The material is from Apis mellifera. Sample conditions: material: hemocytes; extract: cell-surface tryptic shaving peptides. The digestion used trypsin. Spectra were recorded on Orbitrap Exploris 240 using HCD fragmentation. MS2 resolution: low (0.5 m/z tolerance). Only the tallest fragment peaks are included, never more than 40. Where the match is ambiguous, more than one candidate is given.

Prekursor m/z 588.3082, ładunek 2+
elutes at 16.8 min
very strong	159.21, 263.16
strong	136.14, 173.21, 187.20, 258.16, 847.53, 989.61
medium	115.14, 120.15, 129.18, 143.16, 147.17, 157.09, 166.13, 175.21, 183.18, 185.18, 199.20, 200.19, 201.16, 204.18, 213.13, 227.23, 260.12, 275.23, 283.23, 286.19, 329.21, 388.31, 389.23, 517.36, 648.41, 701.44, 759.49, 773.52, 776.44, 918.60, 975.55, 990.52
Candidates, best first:
1. SVAAAQMELAGK [secure]
Calculated mass: 1174.6016 Da
Precursor error: +0.2 ppm
Backbone bonds with an ion: 10 of 11
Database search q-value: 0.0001
Protein: Eukaryotic translation initiation factor 3 subunit M (409842, A0A7M7GTK4)
Protein positions: 373-384
Species: Apis mellifera
Measured neutral mass: 1174.602 Da
Annotated peaks: 147.17 -> y1; 204.18 -> y2; 275.23 -> y3; 388.31 -> y4; 517.36 -> y5; 648.41 -> y6; 776.44 -> y7; 847.53 -> y8; 918.60 -> y9; 989.61 -> y10; 187.20 -> b2; 258.16 -> b3; 329.21 -> b4; 129.18 -> y1-H2O; 759.49 -> y7-NH3; 159.21 -> a2; 990.52 -> y10 M+1